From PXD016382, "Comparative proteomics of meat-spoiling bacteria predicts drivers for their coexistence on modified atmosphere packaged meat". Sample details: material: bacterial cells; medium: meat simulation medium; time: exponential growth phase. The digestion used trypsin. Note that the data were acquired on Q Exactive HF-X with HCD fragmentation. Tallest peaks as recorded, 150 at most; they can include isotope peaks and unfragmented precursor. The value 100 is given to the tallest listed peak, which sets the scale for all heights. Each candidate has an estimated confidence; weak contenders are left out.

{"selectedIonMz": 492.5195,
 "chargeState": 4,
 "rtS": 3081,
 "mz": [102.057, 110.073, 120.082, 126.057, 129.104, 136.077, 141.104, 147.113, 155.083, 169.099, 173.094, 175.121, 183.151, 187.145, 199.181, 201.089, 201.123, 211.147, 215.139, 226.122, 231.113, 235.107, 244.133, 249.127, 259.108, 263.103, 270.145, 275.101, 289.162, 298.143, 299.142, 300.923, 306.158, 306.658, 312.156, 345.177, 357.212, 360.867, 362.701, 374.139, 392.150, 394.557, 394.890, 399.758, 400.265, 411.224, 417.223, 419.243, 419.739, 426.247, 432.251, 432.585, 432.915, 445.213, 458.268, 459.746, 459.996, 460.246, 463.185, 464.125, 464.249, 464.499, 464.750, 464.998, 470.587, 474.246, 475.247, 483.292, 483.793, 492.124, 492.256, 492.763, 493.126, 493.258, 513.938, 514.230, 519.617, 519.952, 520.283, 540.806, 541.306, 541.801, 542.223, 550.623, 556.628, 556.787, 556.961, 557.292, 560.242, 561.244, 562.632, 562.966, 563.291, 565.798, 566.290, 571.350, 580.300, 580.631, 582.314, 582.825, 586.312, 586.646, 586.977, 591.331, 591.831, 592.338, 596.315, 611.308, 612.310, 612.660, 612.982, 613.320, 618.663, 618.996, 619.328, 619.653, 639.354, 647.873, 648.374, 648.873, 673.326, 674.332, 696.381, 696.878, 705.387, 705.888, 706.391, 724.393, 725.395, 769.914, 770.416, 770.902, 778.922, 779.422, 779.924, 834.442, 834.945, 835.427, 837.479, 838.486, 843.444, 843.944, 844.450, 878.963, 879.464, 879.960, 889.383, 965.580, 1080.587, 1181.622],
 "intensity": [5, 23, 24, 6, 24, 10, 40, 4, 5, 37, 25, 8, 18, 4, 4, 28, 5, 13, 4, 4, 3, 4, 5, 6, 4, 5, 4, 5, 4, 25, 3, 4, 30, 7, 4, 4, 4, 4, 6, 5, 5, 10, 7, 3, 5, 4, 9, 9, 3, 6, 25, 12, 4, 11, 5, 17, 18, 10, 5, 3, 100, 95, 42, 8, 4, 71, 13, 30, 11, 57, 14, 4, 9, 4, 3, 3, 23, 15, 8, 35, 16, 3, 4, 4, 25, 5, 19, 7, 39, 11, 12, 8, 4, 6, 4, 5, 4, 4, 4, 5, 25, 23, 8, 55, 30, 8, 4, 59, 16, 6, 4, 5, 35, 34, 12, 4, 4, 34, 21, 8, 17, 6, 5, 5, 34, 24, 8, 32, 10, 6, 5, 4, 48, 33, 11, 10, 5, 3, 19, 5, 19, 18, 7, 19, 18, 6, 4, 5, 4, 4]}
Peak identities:
ion	m/z
y1+	175.121
y2+	289.162
y3+	417.223
y4+	474.246
y5+	611.308
y5++	306.158
y6+	724.393
y6++	362.701
y7+	837.479
y7++	419.243
y8+	965.580
y8++	483.292
y9++	540.806
y10++	591.331
y10+++	394.557
y11++	647.873
y11+++	432.251
y12++	705.387
y13++	778.922
y13+++	519.617
y14++	843.444
y14+++	562.632
y15++	878.963
y15+++	586.312
y16+++	618.663
y16++++	464.249
b2+	211.147
b6+	673.326
b10++	565.798
y11-NH3++	639.354
y12-H2O++	696.381
y13-H2O++	769.914
y14-H2O++	834.442
b10-H2O++	556.787
a2+	183.151
internal-PA-CO	141.104
internal-PA	169.099
internal-AE-CO	173.094
internal-LT-CO	187.145
internal-AE	201.089
internal-LT	215.139
internal-DK	244.133
internal-PAE	298.143
internal-EFD-H2O	374.139
internal-EFD	392.150
internal-PAEF	445.213
internal-LTDK	458.268
internal-AEFD	463.185
internal-PAEFD	560.242
Imm-E	102.057
Imm-H	110.073
Imm-F	120.082
y5++ M+1	306.658
y10+++ M+1	394.890
y11+++ M+1	432.585
y16++++ M+1	464.499
y16++++ M+2	464.750
y16++++ M+3	464.998
y4+ M+1	475.247
y8++ M+1	483.793
y13+++ M+1	519.952
y13+++ M+2	520.283
y9++ M+1	541.306
b10-H2O++ M+1	557.292
internal-PAEFD M+1	561.244
y14+++ M+1	562.966
y15+++ M+1	586.646
y15+++ M+2	586.977
y10++ M+1	591.831
y10++ M+2	592.338
y5+ M+1	612.310
y16+++ M+1	618.996
y16+++ M+2	619.328
y11++ M+1	648.374
y11++ M+2	648.873
b6+ M+1	674.332
y12-H2O++ M+1	696.878
y12++ M+1	705.888
y12++ M+2	706.391
y6+ M+1	725.395
y13-H2O++ M+1	770.416
y13++ M+1	779.422
y13++ M+2	779.924
y14-H2O++ M+1	834.945
y7+ M+1	838.486
y14++ M+1	843.944
y14++ M+2	844.450
y15++ M+1	879.464
y15++ M+2	879.960
Top candidate: LPAEFDLTDKLIHGQNR (confidence 99%)
Modified residues: none; Formula: C87H139N25O27; Cleavages seen: 16 of 16; Precursor neutral mass: 1966.049 Da; Order taken from the database: none